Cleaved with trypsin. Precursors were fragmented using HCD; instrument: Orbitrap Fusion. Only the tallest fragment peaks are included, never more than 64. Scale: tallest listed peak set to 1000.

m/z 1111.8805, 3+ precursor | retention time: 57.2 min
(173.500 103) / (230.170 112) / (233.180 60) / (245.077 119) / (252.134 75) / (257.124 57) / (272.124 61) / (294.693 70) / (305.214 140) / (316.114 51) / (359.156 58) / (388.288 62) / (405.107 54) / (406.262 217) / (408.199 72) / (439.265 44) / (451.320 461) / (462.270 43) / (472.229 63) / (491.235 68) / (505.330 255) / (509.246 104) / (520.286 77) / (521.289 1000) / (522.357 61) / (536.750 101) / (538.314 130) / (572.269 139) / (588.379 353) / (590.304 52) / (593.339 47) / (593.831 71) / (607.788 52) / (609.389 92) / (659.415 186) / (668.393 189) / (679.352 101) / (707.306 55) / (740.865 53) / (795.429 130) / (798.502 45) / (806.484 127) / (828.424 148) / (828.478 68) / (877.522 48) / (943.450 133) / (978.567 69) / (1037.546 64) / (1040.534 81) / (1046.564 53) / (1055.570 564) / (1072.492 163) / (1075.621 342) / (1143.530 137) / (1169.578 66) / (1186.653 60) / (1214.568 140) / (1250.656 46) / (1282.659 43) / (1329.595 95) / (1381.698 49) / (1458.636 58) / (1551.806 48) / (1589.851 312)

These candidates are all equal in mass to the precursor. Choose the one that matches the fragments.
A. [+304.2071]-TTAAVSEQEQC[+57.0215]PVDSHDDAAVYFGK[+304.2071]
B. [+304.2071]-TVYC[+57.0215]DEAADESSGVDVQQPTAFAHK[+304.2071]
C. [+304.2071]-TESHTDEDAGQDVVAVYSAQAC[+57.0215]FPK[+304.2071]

Choice B ([+304.2071]-TVYC[+57.0215]DEAADESSGVDVQQPTAFAHK[+304.2071]). Counting the matched b and y ions gives 2 for A, 20 for B and 2 for C.

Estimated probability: 99%
Annotated peaks:
451.320  y(1)
588.379  y(2)
294.693  y(2)^2+
659.415  y(3)
806.484  y(4)
877.522  y(5)
439.265  y(5)^2+
978.567  y(6)
1075.621  y(7)
538.314  y(7)^2+
406.262  b(1)
505.330  b(2)
668.393  b(3)
828.424  b(4)
943.450  b(5)
1072.492  b(6)
1143.530  b(7)
1214.568  b(8)
1329.595  b(9)
1458.636  b(10)
1186.653  y(8)-NH3
593.339  y(8)-H2O^2+
593.831  y(8)-NH3^2+
245.077  internal DE
257.124  internal QQ
272.124  internal EAA
316.114  internal DEA
359.156  internal SGVD
405.107  internal C[+57.0215]DE
305.214  whole tag